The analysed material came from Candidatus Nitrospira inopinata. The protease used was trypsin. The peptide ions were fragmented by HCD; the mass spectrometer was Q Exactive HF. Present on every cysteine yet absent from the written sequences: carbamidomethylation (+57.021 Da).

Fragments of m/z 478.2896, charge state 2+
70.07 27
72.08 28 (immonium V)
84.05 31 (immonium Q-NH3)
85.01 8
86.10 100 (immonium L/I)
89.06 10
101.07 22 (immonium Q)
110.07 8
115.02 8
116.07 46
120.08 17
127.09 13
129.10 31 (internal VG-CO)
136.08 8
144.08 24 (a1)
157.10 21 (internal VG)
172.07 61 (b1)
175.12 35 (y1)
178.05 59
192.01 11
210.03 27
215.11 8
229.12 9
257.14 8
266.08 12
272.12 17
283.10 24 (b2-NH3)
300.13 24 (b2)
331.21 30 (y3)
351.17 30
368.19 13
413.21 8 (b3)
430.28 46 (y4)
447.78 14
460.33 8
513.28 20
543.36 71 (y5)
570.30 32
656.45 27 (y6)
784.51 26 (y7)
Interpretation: (carb)-QQIIVGVR
Match probability: 90%
Modifications: carbamylation on the N-terminus
Formula: C41H74N14O12
Theoretical neutral mass: 954.5611 Da
Precursor mass error: +3.7 ppm
Matched intensity: 60%
Bonds covered: 6 of 7
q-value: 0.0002
From protein: Putative Outer membrane efflux protein (NITINOP_3265, A0A0S4KXZ3)
Protein's organism: Candidatus Nitrospira
Stretches of unproven order: G6-V7